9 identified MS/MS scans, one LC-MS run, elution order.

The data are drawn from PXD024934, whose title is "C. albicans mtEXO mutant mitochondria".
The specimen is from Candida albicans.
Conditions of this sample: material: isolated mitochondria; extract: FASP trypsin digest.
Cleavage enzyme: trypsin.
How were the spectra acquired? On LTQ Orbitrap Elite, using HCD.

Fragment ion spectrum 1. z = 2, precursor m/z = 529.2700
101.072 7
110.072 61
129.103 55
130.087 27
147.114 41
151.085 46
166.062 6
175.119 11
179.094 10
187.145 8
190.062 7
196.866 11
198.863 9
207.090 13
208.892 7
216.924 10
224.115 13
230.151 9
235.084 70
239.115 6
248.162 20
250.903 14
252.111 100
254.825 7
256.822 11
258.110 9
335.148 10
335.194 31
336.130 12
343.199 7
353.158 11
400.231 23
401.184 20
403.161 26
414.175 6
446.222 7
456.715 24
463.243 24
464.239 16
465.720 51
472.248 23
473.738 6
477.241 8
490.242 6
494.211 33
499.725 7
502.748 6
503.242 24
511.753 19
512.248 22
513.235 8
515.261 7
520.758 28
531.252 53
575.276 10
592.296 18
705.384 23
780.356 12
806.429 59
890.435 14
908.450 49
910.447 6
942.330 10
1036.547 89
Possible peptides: {"NHTIQESTK": 0.99}
Fragment annotation: 101.072 (immonium Q), 110.072 (immonium H), 129.103 (y1-H2O), 130.087 (y1-NH3), 147.114 (y1), 224.115 (a2), 230.151 (y2-H2O), 235.084 (b2-NH3), 239.115 (int. HT), 248.162 (y2), 252.111 (b2), 258.110 (int. QE), 335.148 (b3-H2O), 335.194 (y3), 336.130 (b3-NH3), 343.199 (int. TIQ), 353.158 (b3), 446.222 (y4-H2O), 463.243 (y8-H2O 2+), 464.239 (y4), 472.248 (y8 2+), 520.758 (precursor-NH3 2+), 575.276 (y5-NH3), 592.296 (y5), 705.384 (y6), 806.429 (y7)

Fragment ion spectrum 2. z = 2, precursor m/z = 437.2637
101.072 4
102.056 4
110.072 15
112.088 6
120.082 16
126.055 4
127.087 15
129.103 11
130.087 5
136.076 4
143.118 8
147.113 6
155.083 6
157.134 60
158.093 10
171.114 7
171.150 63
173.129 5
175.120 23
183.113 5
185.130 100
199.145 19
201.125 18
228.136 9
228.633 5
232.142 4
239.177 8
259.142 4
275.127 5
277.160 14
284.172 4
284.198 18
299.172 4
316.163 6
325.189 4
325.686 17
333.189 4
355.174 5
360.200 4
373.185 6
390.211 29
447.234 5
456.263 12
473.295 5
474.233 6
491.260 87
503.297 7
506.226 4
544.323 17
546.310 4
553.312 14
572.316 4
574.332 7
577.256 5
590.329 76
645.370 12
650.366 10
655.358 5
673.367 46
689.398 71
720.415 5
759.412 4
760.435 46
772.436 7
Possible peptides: {"IAVVTGGTR": 0.99}
Fragment annotation: 112.088 (immonium R-NH3), 143.118 (int. AV-CO), 157.134 (a2), 158.093 (y1-NH3), 171.114 (int. AV), 171.150 (int. VV-CO), 173.129 (int. VT-CO), 175.120 (y1), 183.113 (int. VT-H2O), 185.130 (b2), 199.145 (int. VV), 201.125 (int. VT), 259.142 (y2-NH3), 284.198 (b3), 316.163 (y3-NH3), 333.189 (y3), 373.185 (y4-NH3), 390.211 (y4), 474.233 (y5-NH3), 491.260 (y5), 572.316 (y6-H2O), 590.329 (y6), 689.398 (y7), 760.435 (y8)
Probable co-eluting peptide: LNAAIGASR (2+, m/z 436.75): 228.136 (b2), 299.172 (b3), 503.297 (y5), 574.332 (y6), 645.370 (y7), 759.412 (y8)

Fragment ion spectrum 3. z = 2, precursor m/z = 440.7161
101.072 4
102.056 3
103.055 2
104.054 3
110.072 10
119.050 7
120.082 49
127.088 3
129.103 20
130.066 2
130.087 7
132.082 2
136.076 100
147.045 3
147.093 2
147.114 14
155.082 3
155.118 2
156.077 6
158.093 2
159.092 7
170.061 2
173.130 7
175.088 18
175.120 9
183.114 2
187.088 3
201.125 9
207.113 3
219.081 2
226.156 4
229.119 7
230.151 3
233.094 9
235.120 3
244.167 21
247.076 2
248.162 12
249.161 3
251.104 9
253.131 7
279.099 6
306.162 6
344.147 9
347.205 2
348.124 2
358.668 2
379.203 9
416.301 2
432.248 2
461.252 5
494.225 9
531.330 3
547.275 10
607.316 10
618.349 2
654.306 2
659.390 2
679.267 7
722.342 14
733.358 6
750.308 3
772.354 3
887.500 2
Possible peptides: {"FWDSTPK": 0.99}
Fragment annotation: 120.082 (immonium F), 129.103 (y1-H2O), 130.087 (y1-NH3), 147.114 (y1), 159.092 (immonium W), 226.156 (y2-H2O), 244.167 (y2), 306.162 (a2), 358.668 (y6-NH3 2+), 432.248 (y4), 547.275 (y5), 733.358 (y6)

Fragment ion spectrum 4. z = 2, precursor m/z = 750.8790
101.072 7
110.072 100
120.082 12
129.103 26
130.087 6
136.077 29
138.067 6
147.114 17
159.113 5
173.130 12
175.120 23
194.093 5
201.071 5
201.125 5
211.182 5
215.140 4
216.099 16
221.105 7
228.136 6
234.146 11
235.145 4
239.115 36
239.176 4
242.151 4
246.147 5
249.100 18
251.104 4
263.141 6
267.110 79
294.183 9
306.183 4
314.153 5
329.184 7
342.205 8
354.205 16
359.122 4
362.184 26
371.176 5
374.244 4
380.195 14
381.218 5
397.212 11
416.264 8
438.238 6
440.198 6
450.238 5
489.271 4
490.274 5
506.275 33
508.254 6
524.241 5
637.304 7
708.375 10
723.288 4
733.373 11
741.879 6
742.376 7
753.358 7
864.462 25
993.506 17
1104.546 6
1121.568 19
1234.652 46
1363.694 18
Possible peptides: {"HELQEGVYELQR": 0.99}
Fragment annotation: 101.072 (immonium Q), 110.072 (immonium H), 136.077 (immonium Y), 175.120 (y1), 235.145 (int. VY-CO), 239.115 (a2), 242.151 (int. LQ), 249.100 (b2-H2O), 263.141 (int. VY), 267.110 (b2), 362.184 (b3-H2O), 380.195 (b3), 416.264 (y3), 508.254 (b4), 637.304 (b5), 708.375 (y5), 741.879 (precursor-H2O 2+), 742.376 (precursor-H2O 2+ isotope), 864.462 (y7), 993.506 (y8), 1104.546 (y9-NH3), 1121.568 (y9), 1234.652 (y10), 1363.694 (y11)

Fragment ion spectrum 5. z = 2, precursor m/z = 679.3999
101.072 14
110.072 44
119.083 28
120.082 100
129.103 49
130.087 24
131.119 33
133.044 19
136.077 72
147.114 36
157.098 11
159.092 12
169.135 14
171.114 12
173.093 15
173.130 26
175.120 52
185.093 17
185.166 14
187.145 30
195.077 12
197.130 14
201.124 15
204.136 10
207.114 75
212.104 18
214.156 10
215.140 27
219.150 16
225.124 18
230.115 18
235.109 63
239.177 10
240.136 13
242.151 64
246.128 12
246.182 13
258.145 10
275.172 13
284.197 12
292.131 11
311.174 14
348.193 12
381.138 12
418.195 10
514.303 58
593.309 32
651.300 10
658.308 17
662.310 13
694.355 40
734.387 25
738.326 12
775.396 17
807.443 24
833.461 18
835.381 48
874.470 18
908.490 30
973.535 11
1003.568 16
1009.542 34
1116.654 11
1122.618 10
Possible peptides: {"LQIGLVGYPNVGK": 0.99}
Fragment annotation: 101.072 (immonium Q), 129.103 (y1-H2O), 130.087 (y1-NH3), 136.077 (immonium Y), 147.114 (y1), 204.136 (y2), 214.156 (a2), 225.124 (b2-NH3), 242.151 (b2), 311.174 (int. PNV), 514.303 (y5), 734.387 (y7), 833.461 (y8), 1003.568 (y10), 1116.654 (y11)

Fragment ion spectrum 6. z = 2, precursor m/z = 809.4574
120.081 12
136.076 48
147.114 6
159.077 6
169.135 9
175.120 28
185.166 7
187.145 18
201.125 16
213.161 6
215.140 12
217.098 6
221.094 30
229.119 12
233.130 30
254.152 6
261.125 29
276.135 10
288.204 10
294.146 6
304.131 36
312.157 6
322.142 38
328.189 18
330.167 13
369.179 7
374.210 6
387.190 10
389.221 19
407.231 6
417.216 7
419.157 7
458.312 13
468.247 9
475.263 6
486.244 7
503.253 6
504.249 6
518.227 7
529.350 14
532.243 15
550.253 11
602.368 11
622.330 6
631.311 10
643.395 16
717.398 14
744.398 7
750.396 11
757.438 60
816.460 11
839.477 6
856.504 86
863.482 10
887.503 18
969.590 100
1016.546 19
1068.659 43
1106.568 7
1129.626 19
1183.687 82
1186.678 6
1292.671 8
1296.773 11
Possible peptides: {"YGTIDVLVNNAGILR": 0.99}
Fragment annotation: 136.076 (immonium Y), 159.077 (int. GT), 175.120 (y1), 185.166 (int. VL-CO), 187.145 (int. TI-CO), 201.125 (int. ID-CO), 213.161 (int. VL), 215.140 (int. TI), 221.094 (b2), 229.119 (int. ID), 288.204 (y2), 294.146 (a3), 304.131 (b3-H2O), 312.157 (int. TID-H2O), 322.142 (b3), 328.189 (int. IDV), 330.167 (int. TID), 387.190 (int. GTID), 417.216 (b4-H2O), 458.312 (y4), 529.350 (y5), 532.243 (b5-H2O), 550.253 (b5), 631.311 (b6-H2O), 643.395 (y6), 744.398 (b7-H2O), 757.438 (y7), 839.477 (y8-NH3), 856.504 (y8), 969.590 (y9), 1068.659 (y10), 1183.687 (y11), 1296.773 (y12)

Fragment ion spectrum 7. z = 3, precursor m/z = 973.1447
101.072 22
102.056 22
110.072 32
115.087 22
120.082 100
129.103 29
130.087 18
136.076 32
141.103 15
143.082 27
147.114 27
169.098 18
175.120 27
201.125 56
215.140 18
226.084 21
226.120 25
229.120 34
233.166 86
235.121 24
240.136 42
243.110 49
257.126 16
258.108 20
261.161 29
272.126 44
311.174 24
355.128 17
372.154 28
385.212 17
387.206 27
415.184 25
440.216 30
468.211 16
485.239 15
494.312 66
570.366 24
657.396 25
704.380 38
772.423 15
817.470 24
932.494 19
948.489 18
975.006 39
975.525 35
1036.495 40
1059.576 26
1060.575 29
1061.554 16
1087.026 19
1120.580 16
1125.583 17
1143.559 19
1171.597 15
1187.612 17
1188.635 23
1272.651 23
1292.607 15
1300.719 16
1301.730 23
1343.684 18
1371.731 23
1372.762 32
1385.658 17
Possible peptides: {"FINQELTPDMFTHAFATQEMAPHLK": 0.90}
Fragment annotation: 101.072 (immonium Q), 102.056 (immonium E), 110.072 (immonium H), 120.082 (immonium F), 129.103 (y1-H2O), 130.087 (y1-NH3), 147.114 (y1), 233.166 (a2), 261.161 (b2), 372.154 (int. NQE), 485.239 (int. INQE), 494.312 (y4), 1036.495 (y18 2+), 1087.026 (y19 2+), 1125.583 (y10), 1143.559 (y20 2+), 1272.651 (y11), 1343.684 (y12)

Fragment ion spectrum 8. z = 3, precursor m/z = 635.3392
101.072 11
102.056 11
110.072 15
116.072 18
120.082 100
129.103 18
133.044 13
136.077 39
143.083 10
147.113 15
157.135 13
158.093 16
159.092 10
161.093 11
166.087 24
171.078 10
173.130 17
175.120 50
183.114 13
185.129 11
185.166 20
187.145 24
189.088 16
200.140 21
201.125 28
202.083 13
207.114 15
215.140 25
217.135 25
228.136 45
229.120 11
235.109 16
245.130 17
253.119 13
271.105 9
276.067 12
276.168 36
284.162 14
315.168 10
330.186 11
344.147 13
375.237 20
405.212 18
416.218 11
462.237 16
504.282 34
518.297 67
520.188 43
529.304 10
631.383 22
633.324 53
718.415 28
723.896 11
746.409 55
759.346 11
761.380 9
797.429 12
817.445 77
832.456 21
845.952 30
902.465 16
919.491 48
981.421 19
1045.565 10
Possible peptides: {"STLNIDDLLSNSILETR": 0.99}
Fragment annotation: 102.056 (immonium E), 158.093 (y1-NH3), 161.093 (a2), 171.078 (b2-H2O), 175.120 (y1), 189.088 (b2), 276.168 (y2), 284.162 (b3-H2O), 315.168 (int. LSN), 344.147 (int. IDD), 405.212 (y3), 416.218 (b4), 518.297 (y4), 529.304 (b5), 631.383 (y5), 718.415 (y6), 832.456 (y7), 902.465 (y8-NH3), 919.491 (y8)

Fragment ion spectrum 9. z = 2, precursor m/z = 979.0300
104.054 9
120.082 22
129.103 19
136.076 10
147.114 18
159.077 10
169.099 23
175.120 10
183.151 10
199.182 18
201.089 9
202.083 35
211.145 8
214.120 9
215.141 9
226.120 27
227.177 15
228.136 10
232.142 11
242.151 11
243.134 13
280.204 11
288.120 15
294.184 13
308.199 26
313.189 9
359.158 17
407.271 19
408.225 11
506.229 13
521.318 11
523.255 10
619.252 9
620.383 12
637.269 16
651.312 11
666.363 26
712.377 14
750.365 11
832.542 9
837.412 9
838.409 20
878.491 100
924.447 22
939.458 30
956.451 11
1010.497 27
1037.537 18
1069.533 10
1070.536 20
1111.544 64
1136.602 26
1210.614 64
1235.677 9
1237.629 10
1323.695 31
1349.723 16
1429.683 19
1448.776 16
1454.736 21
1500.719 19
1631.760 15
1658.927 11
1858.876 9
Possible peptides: {"SNPPIVNVVISSVQDNFK": 0.99}
Fragment annotation: 120.082 (immonium F), 129.103 (y1-H2O), 147.114 (y1), 202.083 (b2), 294.184 (y2), 308.199 (int. PPI), 313.189 (int. VNV), 407.271 (int. PPIV), 408.225 (y3), 506.229 (y4-NH3), 523.255 (y4), 620.383 (int. PPIVNV), 651.312 (y5), 666.363 (y12-H2O 2+), 837.412 (y7), 878.491 (y16 2+), 924.447 (y8), 1037.537 (y9), 1136.602 (y10), 1235.677 (y11), 1349.723 (y12), 1448.776 (y13), 1658.927 (y15)